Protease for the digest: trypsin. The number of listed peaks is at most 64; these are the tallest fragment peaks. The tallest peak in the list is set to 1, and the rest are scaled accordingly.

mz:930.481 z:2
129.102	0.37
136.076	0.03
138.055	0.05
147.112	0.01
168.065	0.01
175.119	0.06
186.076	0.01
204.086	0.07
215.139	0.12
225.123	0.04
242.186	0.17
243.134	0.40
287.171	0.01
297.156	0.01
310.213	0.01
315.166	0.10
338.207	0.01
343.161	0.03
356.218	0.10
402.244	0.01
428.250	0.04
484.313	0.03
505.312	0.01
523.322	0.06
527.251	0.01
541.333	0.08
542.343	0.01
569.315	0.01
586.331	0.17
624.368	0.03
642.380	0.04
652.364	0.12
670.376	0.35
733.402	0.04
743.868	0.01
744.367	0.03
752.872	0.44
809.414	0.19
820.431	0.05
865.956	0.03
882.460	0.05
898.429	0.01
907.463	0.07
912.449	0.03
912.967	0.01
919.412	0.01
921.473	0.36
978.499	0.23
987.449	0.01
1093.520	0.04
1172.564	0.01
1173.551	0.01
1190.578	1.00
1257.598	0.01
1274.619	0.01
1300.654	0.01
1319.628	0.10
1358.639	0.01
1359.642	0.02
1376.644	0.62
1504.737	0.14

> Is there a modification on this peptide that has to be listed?
None.

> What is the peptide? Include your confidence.
ELIKGEPDASSFPSGGLR
Match confidence: almost certain
Alternatives: none in contention

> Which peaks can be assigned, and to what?
y1+ 175.119
a2+ 215.139
b2-H2O+ 225.123
int(IK) 242.186
b2+ 243.134
int(KGE-H2O) 297.156
int(KGE) 315.166
b3-H2O+ 338.207
b3+ 356.218
y4+ 402.244
int(IKGE) 428.250
b4+ 484.313
b5-H2O+ 523.322
b5+ 541.333
y6+ 586.331
a6+ 642.380
b6-H2O+ 652.364
b6+ 670.376
y7+ 733.402
y15-H2O++ 743.868
y15++ 752.872
y16++ 809.414
y8+ 820.431
y17++ 865.956
b8+ 882.460
y9+ 907.463
parent-H2O++ 921.473
y10+ 978.499
y11+ 1093.520
y12-H2O+ 1172.564
y12-NH3+ 1173.551
y12+ 1190.578
b12-NH3+ 1257.598
b12+ 1274.619
y13+ 1319.628
y14-H2O+ 1358.639
y14+ 1376.644
y15+ 1504.737

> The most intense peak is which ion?
mz=1190.578; ion=y12+; description=the last 12 residues (PDASSFPSGGLR), charge 1+

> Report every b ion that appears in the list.
b2, b3, b4, b5, b6, b8 and b12.

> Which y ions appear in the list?
y1, y4, y6, y7, y8, y9, y10, y11, y12, y13, y14, y15, y16 and y17.

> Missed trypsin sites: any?
The enzyme failed to cut after K4, giving a count of 1.